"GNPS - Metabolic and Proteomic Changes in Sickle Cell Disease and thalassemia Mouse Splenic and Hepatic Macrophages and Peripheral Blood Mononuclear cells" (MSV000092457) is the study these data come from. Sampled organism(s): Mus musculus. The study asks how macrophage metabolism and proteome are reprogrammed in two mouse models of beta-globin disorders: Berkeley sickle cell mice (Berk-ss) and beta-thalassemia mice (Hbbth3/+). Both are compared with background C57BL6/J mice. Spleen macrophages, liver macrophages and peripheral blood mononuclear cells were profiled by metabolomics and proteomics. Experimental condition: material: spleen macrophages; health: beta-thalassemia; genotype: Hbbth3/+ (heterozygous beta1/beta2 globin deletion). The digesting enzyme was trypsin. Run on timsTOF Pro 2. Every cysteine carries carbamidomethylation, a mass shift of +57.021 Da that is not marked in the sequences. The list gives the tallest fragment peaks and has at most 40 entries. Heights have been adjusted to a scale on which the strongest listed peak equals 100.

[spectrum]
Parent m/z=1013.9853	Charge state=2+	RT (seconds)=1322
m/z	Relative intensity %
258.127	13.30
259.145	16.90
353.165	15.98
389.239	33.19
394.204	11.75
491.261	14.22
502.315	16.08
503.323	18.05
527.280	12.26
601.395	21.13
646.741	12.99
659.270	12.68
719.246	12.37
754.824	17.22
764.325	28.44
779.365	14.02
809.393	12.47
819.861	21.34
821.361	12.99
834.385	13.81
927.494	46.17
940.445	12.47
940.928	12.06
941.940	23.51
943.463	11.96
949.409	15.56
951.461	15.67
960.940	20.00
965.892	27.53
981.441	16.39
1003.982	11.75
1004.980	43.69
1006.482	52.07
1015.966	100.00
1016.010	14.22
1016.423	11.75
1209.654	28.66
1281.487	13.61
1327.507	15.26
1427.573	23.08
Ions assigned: {"389.239": "y(3)+ +LEK", "502.315": "y(4)+ +I", "601.395": "y(5)+ +V", "1209.654": "y(11)+", "1327.507": "b(13)+", "819.861": "b(16)++ +VVI", "940.928": "b(18)++ +LE", "834.385": "y(16)-NH3++", "754.824": "b(15)-NH3++", "1004.980": "prec-H2O++"}
Sequence: VNEDSGDTHGEDAVVILEK (prob. 90%)
Chemical formula: C84H135N23O35 | Precursor error: +3.4 ppm | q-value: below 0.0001 | Protein's organism: Mus musculus | Observed mass: 2025.956 Da | Residues the ladder does not order: V1-T8, H9-A13, L17-E18